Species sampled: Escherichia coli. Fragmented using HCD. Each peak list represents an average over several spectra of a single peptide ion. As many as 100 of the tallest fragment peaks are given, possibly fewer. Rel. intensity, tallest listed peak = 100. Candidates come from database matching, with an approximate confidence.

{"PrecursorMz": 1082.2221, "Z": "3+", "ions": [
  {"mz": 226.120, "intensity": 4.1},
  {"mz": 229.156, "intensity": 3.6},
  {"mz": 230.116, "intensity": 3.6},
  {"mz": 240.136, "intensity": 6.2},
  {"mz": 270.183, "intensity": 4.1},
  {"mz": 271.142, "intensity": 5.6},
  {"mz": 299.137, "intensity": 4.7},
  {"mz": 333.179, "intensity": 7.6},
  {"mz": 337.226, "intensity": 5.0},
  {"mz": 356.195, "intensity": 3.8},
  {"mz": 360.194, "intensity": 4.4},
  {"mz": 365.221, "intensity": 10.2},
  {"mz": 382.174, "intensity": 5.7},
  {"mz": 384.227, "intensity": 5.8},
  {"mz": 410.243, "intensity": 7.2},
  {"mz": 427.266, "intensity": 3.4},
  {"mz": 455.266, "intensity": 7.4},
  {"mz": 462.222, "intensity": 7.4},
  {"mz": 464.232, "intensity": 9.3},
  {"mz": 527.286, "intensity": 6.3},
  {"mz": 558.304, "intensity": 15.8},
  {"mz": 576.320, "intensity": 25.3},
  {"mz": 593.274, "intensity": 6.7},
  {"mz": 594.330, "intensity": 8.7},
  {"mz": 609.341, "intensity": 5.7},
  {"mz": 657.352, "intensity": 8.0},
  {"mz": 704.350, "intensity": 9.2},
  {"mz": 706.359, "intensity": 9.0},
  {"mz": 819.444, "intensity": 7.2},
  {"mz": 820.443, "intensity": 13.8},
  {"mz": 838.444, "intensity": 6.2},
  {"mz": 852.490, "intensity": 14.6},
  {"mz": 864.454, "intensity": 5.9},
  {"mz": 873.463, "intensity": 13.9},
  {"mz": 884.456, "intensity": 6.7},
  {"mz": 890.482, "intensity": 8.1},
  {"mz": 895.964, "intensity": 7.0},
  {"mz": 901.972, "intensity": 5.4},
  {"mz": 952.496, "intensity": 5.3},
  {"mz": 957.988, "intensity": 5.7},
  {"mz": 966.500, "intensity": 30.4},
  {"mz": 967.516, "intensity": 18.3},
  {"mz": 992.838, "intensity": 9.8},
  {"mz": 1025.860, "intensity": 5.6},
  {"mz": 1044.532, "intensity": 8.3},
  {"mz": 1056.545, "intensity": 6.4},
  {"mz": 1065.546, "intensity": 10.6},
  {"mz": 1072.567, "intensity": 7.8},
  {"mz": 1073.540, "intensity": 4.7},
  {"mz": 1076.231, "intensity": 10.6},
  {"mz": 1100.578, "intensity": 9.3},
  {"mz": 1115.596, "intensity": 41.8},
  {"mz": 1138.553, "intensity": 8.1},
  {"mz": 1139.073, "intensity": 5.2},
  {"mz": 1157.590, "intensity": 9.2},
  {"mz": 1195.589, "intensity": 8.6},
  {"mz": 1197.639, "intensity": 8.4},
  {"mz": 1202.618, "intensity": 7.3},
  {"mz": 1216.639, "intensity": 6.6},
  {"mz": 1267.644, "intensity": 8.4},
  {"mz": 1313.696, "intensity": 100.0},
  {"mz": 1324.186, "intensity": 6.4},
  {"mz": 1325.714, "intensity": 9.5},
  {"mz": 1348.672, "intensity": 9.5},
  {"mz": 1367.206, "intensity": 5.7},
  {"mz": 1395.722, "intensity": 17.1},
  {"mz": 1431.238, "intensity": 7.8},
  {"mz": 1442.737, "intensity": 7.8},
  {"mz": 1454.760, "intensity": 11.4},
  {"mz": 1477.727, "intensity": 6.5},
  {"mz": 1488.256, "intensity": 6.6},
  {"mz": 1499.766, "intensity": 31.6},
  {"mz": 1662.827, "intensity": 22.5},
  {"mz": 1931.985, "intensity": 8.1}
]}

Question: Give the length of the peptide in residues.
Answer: 30 residues.

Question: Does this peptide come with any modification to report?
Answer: No.

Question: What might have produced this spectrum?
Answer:
#1 IGVNAGSLEKDLQEKYGEPTPQALLESAMR: almost certain

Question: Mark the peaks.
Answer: 1313.696 (y12); 1115.596 (y10); 1499.766 (y14); 966.500 (b18^2+); 1662.827 (y15); 1395.722 (y25^2+); 558.304 (y10^2+); 873.463 (b16^2+); 1454.760 (b14); 1065.546 (b20^2+); 1076.231 (precursor-H2O^3+); 1325.714 (b13); 464.232 (y4); 706.359 (y6); 1044.532 (y29^3+); 1931.985 (b18); 890.482 (y8); 657.352 (y12^2+); 1431.238 (y26^2+); 1442.737 (y13); 455.266 (b5); 1202.618 (y21^2+); 410.243 (int PQAL); 819.444 (y7); 895.964 (y16^2+); 593.274 (y5); 1488.256 (y27^2+); 1216.639 (y11); 1056.545 (b20-H2O^2+); 864.454 (b16-H2O^2+); 384.227 (b4); 957.988 (b18-NH3^2+); 1367.206 (y24^2+); 271.142 (int GVN); 901.972 (b17^2+); 270.183 (b3); 226.120 (int PQ); 427.266 (a5)